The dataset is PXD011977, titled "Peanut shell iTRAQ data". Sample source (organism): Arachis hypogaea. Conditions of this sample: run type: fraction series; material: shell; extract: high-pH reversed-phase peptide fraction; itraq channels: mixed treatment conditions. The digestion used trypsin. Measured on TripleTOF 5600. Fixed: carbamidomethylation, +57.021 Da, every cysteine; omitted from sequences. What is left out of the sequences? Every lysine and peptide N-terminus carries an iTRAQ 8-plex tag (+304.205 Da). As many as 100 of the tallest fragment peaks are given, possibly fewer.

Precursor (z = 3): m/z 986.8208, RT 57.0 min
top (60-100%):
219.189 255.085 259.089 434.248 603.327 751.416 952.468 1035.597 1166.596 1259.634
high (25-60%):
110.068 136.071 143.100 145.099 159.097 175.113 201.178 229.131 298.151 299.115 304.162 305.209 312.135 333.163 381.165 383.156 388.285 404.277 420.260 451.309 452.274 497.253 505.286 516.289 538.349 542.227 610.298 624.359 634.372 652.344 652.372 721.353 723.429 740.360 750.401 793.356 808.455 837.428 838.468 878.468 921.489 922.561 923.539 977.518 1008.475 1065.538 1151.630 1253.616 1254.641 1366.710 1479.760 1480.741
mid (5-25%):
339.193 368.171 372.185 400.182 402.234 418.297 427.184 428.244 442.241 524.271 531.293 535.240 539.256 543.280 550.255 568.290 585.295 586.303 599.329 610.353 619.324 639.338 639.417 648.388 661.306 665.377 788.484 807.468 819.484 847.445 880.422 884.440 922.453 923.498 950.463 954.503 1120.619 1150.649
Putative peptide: EAFVGNLDQNSLLSTLDSFSGGGIGR
Est. probability: 99%
Mods: only the fixed ones; Monoisotopic mass: 2957.5037 Da; Error: -21.3 ppm; Share of listed intensity explained: 28%; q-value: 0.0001; Stretches of unproven order: N6-L7, D8-S11, G21-R26
Fragment assignments: b1 (434.248) | y5-NH3 (442.241) | b2 (505.286) | y6 (516.289) | y11-H2O^2+ (524.271) | y7-NH3 (586.303) | y7 (603.327) | a3 (624.359) | b3 (652.372) | y8 (750.401) | b4 (751.416) | b5 (808.455) | y9 (837.428) | y10 (952.468) | b7 (1035.597) | y11 (1065.538) | y12 (1166.596) | y13 (1253.616) | y25-NH3^2+ (1254.641) | y14 (1366.710) | b11 (1479.760)